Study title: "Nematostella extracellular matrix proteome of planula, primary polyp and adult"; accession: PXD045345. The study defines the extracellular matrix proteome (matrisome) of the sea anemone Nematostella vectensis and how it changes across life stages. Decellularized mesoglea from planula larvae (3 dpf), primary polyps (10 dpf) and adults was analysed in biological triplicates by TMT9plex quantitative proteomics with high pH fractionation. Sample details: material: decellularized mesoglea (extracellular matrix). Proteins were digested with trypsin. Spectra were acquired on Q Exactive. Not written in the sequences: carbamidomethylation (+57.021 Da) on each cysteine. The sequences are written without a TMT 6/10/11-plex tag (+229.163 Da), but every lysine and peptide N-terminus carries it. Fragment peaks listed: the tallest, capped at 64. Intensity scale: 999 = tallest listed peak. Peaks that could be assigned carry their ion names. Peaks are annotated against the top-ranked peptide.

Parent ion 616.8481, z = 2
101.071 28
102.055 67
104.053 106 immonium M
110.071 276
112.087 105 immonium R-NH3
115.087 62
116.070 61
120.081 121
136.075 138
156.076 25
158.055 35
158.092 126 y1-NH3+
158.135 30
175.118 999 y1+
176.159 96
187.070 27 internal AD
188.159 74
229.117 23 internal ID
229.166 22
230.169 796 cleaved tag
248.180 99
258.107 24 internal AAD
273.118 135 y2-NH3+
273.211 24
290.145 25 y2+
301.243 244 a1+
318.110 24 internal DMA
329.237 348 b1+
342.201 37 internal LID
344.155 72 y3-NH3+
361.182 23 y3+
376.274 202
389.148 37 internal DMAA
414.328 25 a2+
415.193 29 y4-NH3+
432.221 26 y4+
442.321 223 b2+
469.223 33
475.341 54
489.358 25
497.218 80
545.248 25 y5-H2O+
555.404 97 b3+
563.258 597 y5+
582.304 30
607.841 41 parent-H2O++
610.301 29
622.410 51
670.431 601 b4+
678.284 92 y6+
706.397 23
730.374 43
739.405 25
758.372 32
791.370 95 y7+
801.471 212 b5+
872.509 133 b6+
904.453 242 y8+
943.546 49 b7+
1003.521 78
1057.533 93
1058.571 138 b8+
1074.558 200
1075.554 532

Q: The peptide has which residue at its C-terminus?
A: Arginine (R).

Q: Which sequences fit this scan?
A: VLIDMAADR 99%

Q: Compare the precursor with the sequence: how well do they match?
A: +1.5 ppm, based on a calculated m/z of 616.8472.

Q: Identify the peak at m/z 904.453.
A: m/z 904.453 is identified as y8+, representing the last 8 residues (LIDMAADR), charge 1+.